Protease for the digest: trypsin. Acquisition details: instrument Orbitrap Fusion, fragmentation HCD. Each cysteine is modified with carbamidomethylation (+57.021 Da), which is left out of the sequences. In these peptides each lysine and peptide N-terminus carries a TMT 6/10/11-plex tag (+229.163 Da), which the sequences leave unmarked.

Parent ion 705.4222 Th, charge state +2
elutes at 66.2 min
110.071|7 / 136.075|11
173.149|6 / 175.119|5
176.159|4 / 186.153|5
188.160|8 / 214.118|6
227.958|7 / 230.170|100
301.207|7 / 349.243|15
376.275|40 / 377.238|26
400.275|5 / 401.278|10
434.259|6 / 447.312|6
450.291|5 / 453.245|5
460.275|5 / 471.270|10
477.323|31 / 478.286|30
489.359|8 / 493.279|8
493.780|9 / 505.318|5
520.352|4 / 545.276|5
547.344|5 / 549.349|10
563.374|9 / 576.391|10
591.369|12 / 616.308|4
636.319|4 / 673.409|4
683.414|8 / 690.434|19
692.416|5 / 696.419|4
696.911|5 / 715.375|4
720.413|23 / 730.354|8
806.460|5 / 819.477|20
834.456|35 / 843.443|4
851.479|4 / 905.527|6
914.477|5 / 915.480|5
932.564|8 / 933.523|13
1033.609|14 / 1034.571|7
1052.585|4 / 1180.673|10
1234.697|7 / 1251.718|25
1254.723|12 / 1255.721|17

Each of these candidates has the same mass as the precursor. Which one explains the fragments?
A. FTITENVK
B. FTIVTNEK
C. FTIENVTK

C.

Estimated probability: 0.99
Peak annotations: 214.118: internal NV; 230.170: cleaved tag; 349.243: a(1); 376.275: y(1); 377.238: b(1); 450.291: a(2); 460.275: b(2)-H2O; 477.323: y(2); 478.286: b(2); 563.374: a(3); 576.391: y(3); 591.369: b(3); 673.409: y(4)-NH3; 690.434: y(4); 692.416: a(4); 696.419: prec-H2O++; 696.911: prec-NH3++; 720.413: b(4); 806.460: a(5); 819.477: y(5); 834.456: b(5); 905.527: a(6); 932.564: y(6); 933.523: b(6); 1033.609: y(7); 1034.571: b(7)